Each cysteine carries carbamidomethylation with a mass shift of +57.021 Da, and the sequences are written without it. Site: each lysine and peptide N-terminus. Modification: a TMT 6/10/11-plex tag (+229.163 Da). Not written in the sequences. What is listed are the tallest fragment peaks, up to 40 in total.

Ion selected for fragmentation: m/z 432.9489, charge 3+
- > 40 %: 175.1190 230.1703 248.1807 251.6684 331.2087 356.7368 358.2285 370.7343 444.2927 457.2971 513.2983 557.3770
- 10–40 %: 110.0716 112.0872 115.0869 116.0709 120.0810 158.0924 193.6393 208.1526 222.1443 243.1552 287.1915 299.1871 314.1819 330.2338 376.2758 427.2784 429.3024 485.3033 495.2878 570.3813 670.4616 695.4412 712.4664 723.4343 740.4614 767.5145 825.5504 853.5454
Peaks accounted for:
  175.1190 y1+
  331.2087 y3+
  444.2927 y4+
  557.3770 y5+
  670.4616 y6+
  767.5145 y7+
  193.6393 b1++
  740.4614 b5+
  370.7343 b5++
  853.5454 b6+
  427.2784 b6++
  158.0924 y1-NH3+
  314.1819 y3-NH3+
  513.2983 b3-NH3+
  723.4343 b5-NH3+
  712.4664 a5+
  825.5504 a6+
  112.0872 Imm-R-NH3
  230.1703 cleaved tag
Assignment: RGSPLLIGVR
Chance of being right: 0.99
Modified residues: only the fixed ones; Molecular formula: C55[13C]4H106N17[15N]O14; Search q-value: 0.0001; Neutral mass: 1295.825 Da; Order taken from the database: G2-S3, G8-V9

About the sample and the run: Organism of origin: Homo sapiens. The sample: run type: fraction series; material: cells; fraction: 8. Peptides were generated by digestion with trypsin. Acquisition details: instrument Q Exactive HF, fragmentation HCD.